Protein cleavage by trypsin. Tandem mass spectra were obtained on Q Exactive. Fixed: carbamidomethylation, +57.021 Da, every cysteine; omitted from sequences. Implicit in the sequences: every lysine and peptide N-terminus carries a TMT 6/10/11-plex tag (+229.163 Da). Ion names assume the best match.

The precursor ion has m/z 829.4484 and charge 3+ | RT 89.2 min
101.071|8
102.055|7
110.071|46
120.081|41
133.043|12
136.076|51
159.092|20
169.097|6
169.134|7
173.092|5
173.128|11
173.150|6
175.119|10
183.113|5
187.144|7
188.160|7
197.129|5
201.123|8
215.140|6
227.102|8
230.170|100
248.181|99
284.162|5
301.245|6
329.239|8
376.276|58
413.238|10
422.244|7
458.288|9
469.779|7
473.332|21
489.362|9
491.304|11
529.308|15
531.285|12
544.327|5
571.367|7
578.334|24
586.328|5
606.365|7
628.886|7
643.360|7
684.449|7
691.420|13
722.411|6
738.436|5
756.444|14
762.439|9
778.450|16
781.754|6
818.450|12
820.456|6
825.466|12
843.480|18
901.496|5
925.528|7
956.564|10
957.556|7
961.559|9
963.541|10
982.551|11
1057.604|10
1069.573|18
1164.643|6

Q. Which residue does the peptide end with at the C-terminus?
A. Residue: lysine (K).

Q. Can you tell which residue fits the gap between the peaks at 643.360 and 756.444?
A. That is a gap of 113.084, so it matches leucine or isoleucine (L/I) (residue mass 113.084).

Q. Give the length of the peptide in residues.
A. Residue count: 19.

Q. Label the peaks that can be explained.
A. 230.170 -> whole tag; 376.276 -> y1; 120.081 -> Imm-F; 578.334 -> y3; 843.480 -> b6; 1069.573 -> y8; 778.450 -> y5; 756.444 -> b5; 691.420 -> y4; 825.466 -> b6-H2O; 133.043 -> Imm-C(cam); 491.304 -> y2; 982.551 -> y7; 956.564 -> b7; 1057.604 -> b8; 101.071 -> Imm-Q; 925.528 -> y6; 643.360 -> b4; 738.436 -> b5-H2O

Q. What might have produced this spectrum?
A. PSQTLSLTCTVSGFSLSDK
Assignment confidence: high, 99%

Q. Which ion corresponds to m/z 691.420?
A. m/z 691.420 represents y4, namely the last 4 residues (LSDK), charge 1+.

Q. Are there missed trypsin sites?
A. Zero.

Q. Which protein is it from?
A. Ig heavy chain variable region (A0A6B9SF17), residues 14 to 32 (other genes whose proteins hold it: 1).